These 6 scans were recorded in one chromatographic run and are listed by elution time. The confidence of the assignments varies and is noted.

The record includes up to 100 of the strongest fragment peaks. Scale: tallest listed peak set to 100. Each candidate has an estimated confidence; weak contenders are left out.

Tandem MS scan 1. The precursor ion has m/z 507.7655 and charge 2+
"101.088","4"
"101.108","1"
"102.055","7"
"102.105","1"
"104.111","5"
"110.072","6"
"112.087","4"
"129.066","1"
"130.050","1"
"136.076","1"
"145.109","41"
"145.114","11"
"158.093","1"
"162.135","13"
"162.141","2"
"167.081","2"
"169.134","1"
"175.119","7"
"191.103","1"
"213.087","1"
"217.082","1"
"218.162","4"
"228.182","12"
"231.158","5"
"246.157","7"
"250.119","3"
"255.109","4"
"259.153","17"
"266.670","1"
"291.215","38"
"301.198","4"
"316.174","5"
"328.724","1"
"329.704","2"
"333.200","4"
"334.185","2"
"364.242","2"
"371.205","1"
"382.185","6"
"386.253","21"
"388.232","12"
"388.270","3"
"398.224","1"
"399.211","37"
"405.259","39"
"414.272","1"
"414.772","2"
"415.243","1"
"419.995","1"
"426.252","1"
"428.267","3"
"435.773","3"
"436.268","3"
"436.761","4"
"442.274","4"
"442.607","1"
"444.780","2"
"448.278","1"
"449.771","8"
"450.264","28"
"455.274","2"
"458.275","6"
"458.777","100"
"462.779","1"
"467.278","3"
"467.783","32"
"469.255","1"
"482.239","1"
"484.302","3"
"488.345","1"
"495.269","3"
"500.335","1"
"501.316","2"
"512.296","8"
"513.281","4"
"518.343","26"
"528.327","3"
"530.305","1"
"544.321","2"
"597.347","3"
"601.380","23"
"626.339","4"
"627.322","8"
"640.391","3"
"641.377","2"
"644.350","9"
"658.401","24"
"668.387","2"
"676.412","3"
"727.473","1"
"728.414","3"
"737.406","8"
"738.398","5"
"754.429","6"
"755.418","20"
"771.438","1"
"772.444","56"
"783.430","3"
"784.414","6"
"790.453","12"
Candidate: not identified

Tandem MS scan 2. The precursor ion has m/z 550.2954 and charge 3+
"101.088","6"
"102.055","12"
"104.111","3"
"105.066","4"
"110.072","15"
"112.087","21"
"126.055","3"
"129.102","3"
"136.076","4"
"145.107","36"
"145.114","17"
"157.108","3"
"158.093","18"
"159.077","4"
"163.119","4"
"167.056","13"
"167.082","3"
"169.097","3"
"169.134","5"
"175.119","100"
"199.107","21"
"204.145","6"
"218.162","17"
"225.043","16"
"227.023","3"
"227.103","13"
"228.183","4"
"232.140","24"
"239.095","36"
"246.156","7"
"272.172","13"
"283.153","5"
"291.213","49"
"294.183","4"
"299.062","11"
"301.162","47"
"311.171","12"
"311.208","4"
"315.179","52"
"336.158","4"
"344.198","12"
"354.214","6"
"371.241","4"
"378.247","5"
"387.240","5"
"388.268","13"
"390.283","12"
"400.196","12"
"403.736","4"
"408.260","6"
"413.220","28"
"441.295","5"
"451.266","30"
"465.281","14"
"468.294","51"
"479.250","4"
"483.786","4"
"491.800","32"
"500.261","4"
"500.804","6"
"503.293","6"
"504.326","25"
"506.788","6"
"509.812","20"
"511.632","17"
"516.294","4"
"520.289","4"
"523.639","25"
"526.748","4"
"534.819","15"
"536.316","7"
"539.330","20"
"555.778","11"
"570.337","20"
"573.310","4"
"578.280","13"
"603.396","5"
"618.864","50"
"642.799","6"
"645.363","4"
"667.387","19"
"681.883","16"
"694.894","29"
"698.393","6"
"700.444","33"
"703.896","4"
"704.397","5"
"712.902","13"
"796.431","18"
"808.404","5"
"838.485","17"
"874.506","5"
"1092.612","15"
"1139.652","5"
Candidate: unknown

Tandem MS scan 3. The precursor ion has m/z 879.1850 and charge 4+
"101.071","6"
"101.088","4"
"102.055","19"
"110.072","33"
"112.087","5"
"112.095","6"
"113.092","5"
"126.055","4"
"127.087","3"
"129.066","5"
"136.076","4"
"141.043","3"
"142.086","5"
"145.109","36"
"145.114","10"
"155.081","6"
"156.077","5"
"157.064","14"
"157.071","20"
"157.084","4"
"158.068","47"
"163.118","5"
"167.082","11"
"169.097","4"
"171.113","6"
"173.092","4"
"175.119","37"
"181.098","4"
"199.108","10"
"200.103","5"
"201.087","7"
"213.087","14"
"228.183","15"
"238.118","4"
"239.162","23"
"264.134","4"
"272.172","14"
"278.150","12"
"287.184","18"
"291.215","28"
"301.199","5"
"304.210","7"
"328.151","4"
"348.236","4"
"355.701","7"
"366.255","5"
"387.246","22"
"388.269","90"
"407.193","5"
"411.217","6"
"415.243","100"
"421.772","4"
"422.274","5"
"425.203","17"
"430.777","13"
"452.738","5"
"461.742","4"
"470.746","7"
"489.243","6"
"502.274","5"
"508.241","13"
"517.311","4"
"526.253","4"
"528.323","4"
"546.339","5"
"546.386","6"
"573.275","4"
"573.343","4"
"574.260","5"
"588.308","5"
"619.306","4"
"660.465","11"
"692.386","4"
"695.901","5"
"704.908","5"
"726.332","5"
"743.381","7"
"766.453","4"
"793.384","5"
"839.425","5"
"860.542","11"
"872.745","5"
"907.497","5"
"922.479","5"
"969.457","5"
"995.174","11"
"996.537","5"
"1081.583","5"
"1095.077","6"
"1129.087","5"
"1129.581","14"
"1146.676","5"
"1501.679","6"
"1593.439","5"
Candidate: [+144.1021]-AAQPPTETAES[+79.9663]SQAEEEK[+144.1021]DAVDEAK[+144.1021]PK[+144.1021] as its M+1 isotope
Reliability: fairly high
Other contenders: none
Calculated monoisotopic mass: 3511.7054 Da; Share of listed intensity explained: 42%
Peaks accounted for: 291.215 (y1) | 388.269 (y2) | 660.465 (y3) | 366.255 (y4++) | 860.542 (y5) | 430.777 (y5++) | 573.343 (y8++) | 287.184 (b2) | 415.243 (b3) | 421.772 (y5-H2O++) | 1095.077 (y16-NH3++) | 692.386 (b6-H2O) | 922.479 (b8-H2O) | 387.246 (a3) | 328.151 (PTE internal) | 425.203 (PPTE internal) | 526.253 (PPTET internal) | 588.308 (EK[+144.1021]DA internal) | 101.071 (Q immonium) | 102.055 (E immonium) | 145.109 (tag ion) | 422.274 (y5-H2O++ M+1)

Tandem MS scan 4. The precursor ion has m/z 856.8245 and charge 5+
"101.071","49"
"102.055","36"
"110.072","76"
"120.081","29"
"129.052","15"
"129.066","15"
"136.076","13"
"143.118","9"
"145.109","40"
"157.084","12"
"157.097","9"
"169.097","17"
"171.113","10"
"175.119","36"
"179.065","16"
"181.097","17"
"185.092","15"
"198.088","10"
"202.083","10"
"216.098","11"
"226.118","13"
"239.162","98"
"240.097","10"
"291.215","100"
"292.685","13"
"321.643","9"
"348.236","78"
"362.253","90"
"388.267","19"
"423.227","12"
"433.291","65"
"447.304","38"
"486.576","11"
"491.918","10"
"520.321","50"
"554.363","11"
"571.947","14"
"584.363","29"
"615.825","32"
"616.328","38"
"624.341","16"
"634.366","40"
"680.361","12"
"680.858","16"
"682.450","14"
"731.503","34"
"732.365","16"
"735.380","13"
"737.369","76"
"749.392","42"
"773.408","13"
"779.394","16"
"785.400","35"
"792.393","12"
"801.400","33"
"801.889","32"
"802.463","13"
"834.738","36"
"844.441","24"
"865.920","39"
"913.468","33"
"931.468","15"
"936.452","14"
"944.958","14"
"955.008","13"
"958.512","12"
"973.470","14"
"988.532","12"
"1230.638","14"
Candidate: unidentified

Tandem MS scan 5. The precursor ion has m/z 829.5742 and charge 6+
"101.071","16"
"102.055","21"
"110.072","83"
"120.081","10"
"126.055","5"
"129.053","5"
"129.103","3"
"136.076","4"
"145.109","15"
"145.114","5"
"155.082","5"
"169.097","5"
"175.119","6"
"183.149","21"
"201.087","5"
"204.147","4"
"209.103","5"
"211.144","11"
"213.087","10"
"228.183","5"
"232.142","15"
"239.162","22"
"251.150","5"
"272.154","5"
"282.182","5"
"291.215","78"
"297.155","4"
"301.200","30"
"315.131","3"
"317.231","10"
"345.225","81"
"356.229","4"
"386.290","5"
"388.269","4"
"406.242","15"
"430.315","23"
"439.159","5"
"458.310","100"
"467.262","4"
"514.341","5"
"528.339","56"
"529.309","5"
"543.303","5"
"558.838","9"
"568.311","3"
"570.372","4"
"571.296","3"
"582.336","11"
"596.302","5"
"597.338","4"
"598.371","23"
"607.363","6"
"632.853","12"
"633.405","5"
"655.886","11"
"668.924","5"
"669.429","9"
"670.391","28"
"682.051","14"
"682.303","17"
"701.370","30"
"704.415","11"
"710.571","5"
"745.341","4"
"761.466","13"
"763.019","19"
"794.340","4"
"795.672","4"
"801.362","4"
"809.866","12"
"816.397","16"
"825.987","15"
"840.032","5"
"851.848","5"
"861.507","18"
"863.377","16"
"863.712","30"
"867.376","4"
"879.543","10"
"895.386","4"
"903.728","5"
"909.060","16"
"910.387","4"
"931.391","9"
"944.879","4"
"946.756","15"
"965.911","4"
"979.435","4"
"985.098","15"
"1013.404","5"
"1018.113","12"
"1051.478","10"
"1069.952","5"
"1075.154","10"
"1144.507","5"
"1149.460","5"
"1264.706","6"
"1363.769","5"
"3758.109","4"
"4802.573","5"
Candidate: none found

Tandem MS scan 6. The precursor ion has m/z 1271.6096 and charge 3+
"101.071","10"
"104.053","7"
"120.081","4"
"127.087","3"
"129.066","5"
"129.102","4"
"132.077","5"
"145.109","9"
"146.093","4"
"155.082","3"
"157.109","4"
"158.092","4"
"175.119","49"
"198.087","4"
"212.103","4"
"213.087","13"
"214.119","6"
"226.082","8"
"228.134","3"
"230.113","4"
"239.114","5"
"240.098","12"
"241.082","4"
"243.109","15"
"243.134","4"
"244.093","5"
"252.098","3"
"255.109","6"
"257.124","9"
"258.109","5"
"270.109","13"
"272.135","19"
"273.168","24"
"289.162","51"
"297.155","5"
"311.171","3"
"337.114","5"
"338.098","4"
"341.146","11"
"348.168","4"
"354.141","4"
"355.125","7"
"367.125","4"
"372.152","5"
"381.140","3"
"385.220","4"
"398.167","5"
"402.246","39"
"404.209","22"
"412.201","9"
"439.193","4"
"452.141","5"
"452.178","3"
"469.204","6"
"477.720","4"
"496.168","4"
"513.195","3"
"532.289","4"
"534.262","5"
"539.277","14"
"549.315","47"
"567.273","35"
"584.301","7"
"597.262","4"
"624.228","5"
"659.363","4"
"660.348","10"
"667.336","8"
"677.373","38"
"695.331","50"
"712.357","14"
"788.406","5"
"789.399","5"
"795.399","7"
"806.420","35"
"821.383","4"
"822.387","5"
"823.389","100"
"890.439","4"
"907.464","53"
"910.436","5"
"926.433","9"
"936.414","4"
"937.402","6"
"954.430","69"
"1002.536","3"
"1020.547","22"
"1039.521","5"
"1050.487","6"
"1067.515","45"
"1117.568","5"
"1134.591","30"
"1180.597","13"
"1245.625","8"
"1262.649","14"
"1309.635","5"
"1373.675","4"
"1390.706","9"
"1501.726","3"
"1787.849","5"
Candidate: [+144.1021]-QMYQQM[+15.9949]LLEGGVNQEDGPDQQQNLTEQFLNR as its M+1 isotope
Reliability: fairly high
Other contenders: none
Calculated monoisotopic mass: 3810.7699 Da; Share of listed intensity explained: 72%
Peaks accounted for: 175.119 (y1) | 289.162 (y2) | 402.246 (y3) | 549.315 (y4) | 677.373 (y5) | 806.420 (y6) | 907.464 (y7) | 1020.547 (y8) | 1134.591 (y9) | 1262.649 (y10) | 1390.706 (y11) | 273.168 (b1) | 404.209 (b2) | 567.273 (b3) | 695.331 (b4) | 823.389 (b5) | 157.109 (y1-H2O) | 158.092 (y1-NH3) | 272.135 (y2-NH3) | 385.220 (y3-NH3) | 532.289 (y4-NH3) | 660.348 (y5-NH3) | 788.406 (y6-H2O) | 890.439 (y7-NH3) | 1002.536 (y8-H2O) | 1117.568 (y9-NH3) | 1245.625 (y10-NH3) | 1373.675 (y11-NH3) | 539.277 (a3) | 667.336 (a4) | 795.399 (a5) | 127.087 (GP-CO internal) | 155.082 (GP internal) | 213.087 (PD internal) | 214.119 (VN internal) | 228.134 (NL internal) | 230.113 (QE-CO internal) | 240.098 (QE-H2O internal) | 243.109 (NQ internal) | 243.134 (LE internal) | 244.093 (DQ internal) | 257.124 (QQ internal) | 258.109 (QE internal) | 270.109 (DGP internal) | 341.146 (PDQ internal) | 354.141 (NQE-H2O internal) | 372.152 (NQE internal) | 398.167 (GPDQ internal) | 469.204 (PDQQ internal) | 597.262 (PDQQQ internal) | 101.071 (Q immonium) | 104.053 (M immonium) | 120.081 (F immonium) | 145.109 (tag ion)

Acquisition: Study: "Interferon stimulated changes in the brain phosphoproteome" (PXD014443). organism=Mus musculus. Urea/thiourea lysis, reduction/alkylation, trypsin digestion, 4-plex iTRAQ labelling, phosphopeptide enrichment into single, multi and non-phosphorylated pools, offline HILIC fractionation (10 fractions), DDA on Q Exactive Plus. Sample conditions: material: primary astrocytes; extract: singly phosphorylated peptides; fraction: 2. The peptides result from digestion with trypsin.